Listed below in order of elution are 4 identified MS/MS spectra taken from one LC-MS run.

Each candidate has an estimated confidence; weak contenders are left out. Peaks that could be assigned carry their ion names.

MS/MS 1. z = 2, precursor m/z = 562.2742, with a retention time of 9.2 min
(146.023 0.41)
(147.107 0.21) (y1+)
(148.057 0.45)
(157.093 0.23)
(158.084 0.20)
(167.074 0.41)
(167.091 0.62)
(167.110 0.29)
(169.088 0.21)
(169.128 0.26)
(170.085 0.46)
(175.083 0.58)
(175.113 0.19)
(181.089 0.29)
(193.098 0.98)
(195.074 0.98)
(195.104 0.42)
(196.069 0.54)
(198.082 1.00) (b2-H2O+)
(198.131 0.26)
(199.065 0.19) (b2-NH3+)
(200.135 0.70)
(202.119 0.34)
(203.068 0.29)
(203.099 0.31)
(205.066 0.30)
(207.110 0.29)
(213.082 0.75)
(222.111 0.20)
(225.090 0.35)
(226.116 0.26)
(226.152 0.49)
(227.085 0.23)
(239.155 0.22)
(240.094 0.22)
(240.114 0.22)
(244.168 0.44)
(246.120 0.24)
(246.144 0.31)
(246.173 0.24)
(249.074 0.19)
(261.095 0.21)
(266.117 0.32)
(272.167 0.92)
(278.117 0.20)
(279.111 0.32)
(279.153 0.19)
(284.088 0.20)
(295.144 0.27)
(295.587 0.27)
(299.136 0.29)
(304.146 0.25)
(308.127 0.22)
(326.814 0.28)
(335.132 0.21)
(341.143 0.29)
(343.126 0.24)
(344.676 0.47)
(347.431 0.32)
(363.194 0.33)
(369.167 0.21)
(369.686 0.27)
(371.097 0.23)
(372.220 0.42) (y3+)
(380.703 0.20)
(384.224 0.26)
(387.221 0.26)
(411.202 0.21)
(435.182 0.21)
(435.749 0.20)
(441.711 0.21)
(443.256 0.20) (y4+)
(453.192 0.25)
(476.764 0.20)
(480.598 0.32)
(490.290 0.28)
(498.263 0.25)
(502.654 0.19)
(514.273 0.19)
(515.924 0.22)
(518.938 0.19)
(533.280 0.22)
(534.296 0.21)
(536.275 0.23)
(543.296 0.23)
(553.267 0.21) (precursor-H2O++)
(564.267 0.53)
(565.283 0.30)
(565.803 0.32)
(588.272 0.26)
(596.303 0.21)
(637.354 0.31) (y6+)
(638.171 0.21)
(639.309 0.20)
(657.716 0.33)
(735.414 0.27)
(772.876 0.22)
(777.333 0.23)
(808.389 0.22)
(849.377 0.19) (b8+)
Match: TNC[+71.0371]PPPAPQK (strong)

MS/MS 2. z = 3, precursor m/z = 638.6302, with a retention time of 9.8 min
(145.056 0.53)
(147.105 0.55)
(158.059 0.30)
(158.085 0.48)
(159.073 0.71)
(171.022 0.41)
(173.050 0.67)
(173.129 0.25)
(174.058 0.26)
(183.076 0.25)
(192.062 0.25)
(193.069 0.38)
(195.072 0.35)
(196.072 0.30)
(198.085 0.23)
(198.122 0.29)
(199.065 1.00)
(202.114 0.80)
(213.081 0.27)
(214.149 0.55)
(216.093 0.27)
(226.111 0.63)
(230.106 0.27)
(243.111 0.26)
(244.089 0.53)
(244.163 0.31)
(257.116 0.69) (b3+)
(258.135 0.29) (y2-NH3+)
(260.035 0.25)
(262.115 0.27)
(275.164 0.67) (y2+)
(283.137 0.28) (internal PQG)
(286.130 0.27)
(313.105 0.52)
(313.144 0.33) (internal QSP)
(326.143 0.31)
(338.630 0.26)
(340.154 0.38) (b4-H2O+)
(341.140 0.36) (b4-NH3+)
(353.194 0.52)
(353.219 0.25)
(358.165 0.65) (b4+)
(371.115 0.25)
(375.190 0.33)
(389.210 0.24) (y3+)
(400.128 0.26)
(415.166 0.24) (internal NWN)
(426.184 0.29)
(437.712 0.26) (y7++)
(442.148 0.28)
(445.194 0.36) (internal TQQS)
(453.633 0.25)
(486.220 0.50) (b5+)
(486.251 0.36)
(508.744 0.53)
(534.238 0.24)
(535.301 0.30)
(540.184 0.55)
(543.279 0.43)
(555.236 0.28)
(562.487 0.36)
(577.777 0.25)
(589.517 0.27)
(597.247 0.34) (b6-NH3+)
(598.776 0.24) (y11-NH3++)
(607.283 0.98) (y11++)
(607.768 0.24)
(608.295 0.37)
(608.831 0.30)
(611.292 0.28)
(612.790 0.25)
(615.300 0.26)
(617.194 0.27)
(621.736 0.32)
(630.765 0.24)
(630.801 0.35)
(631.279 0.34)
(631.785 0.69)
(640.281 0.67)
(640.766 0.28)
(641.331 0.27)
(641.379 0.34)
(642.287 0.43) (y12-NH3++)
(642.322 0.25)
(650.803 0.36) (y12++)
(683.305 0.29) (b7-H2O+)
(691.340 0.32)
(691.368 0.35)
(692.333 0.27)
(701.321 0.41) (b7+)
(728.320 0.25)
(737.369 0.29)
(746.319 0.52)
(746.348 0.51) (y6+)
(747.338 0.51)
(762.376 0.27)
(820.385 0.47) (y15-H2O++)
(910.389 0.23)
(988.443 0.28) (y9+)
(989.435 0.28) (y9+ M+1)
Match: GAQTQQSPQGGQGNWNQK (very strong)

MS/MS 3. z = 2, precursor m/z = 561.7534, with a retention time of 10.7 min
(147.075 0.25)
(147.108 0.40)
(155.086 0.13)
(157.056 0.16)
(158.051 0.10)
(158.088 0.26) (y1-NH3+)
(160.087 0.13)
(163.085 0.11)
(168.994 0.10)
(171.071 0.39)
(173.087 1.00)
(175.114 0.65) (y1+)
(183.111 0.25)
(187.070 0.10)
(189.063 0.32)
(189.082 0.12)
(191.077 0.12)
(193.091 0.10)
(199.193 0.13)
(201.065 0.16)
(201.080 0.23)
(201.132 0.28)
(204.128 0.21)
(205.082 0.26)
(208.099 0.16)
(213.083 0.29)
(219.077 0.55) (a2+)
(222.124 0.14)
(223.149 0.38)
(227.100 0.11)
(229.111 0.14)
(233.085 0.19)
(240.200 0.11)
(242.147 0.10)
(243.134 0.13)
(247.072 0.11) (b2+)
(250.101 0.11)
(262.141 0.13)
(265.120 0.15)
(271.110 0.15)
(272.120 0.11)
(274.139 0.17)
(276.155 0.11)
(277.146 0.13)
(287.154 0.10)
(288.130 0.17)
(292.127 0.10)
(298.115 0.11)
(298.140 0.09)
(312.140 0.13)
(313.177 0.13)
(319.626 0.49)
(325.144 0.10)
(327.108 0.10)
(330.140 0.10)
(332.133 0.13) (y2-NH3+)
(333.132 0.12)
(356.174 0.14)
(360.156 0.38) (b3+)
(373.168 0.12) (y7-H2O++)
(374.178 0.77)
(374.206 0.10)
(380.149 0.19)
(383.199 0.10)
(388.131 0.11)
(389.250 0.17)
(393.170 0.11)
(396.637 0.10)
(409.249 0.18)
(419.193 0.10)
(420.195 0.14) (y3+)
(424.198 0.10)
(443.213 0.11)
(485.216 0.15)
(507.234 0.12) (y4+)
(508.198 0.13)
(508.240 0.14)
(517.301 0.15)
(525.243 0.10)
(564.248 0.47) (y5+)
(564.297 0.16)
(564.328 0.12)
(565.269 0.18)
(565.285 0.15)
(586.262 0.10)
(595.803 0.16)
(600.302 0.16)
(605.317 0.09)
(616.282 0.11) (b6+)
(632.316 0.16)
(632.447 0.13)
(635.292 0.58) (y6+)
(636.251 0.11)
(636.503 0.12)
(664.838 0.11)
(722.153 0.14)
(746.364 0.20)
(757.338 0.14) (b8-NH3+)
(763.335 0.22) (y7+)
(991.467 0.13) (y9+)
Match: MDIQAGSAC[+71.0371]R (strong)

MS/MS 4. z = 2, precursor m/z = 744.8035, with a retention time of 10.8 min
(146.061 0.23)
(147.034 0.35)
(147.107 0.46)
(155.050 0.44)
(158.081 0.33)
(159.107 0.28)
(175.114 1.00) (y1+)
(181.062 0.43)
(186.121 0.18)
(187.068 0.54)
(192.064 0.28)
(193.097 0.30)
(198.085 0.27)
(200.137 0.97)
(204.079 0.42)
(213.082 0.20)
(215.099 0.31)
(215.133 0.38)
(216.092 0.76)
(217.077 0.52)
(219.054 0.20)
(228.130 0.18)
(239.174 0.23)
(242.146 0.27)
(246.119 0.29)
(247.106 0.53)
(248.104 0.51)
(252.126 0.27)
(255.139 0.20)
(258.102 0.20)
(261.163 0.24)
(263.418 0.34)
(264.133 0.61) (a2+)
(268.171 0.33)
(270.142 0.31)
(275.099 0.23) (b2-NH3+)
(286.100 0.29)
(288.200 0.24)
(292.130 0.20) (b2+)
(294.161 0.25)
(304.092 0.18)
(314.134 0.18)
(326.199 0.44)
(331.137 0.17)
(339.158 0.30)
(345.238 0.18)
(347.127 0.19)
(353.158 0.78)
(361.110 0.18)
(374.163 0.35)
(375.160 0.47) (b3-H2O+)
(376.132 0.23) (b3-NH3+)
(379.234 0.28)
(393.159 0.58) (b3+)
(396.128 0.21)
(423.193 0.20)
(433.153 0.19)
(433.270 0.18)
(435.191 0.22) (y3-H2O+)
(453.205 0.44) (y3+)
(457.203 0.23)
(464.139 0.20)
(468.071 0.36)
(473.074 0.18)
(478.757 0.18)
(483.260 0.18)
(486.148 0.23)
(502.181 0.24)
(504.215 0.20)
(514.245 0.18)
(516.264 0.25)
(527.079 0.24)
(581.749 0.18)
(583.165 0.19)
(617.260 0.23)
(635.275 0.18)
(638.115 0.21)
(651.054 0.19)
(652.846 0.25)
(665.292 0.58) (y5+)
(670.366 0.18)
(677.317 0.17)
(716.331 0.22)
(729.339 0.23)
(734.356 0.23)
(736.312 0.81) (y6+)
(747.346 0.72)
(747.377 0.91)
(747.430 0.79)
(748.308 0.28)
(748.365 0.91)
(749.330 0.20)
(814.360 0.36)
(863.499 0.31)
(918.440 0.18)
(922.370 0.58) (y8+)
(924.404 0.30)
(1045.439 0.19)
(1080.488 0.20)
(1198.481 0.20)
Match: QYTC[+71.0371]GEAPDYDR (strong)

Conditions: Sample conditions: treatment: dexamethasone. Digested with trypsin. Fragmentation technique: CID.